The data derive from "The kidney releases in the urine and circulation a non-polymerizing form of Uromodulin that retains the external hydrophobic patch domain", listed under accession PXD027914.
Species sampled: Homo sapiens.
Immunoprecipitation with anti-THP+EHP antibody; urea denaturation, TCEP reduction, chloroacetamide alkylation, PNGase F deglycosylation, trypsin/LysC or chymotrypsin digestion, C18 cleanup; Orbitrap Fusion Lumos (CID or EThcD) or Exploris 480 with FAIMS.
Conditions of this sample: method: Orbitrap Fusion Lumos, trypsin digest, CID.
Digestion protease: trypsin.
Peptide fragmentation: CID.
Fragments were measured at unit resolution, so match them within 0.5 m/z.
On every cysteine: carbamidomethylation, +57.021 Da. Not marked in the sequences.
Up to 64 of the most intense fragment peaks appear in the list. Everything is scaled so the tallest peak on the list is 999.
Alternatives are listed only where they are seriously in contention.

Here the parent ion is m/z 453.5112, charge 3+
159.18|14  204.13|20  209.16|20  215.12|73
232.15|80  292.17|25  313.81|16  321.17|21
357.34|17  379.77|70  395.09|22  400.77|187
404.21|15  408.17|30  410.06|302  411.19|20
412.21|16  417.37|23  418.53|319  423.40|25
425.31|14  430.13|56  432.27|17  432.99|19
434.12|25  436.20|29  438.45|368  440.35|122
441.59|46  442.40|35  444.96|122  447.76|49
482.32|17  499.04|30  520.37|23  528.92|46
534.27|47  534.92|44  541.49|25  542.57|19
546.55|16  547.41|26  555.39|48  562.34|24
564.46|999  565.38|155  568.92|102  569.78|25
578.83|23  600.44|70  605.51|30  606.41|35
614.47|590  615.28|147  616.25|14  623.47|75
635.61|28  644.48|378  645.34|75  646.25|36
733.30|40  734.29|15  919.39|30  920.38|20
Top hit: ACAHWSGHCCL
Probability: 99%
Mods: only the fixed ones
Bonds covered: 7 of 10
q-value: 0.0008
Protein's organism: Homo sapiens
Precursor neutral mass: 1357.512 Da
Specificity: one end was not made by the enzyme
Order not fixed by the main ion series: S6-C9
Peak assignments: 232.15 -> b2, 292.17 -> y2, 410.06 -> b10(3+), 434.12 -> y3-H2O, 440.35 -> b4, 444.96 -> b8-H2O(2+), 528.92 -> y8(2+), 534.27 -> b9(2+), 564.46 -> y9(2+), 614.47 -> b10(2+), 644.48 -> y10(2+), 733.30 -> y6, 734.29 -> y6 isotope, 919.39 -> y7, 920.38 -> y7 isotope